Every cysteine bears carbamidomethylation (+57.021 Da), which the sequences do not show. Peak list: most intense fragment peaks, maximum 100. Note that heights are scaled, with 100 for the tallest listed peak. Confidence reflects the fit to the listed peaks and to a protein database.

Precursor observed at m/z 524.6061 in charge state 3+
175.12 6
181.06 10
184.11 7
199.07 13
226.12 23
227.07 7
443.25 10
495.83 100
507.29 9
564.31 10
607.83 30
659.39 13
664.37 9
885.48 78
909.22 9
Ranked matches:
- EDLSNKPENIREK [0.99]
Modifications: none
Mass error: +0.9 ppm
Observed mass: 1570.796 Da
Order not fixed by the main ion series: E1-D2, P7-E8, N9-K13
Peak labels: 227.07 = b2-18 | 443.25 = y7^2+ | 507.29 = y8^2+ | 564.31 = y9^2+ | 607.83 = y10^2+ | 659.39 = y5 | 664.37 = y11^2+ | 885.48 = y7

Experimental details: Sample conditions: organism: Trichodesmium; material: colonies of mixed morphology; setting: open ocean surface, subtropical Atlantic; extract: SDS protein extract, tryptic digest. The sample was digested using trypsin. Spectra from Q Exactive HF.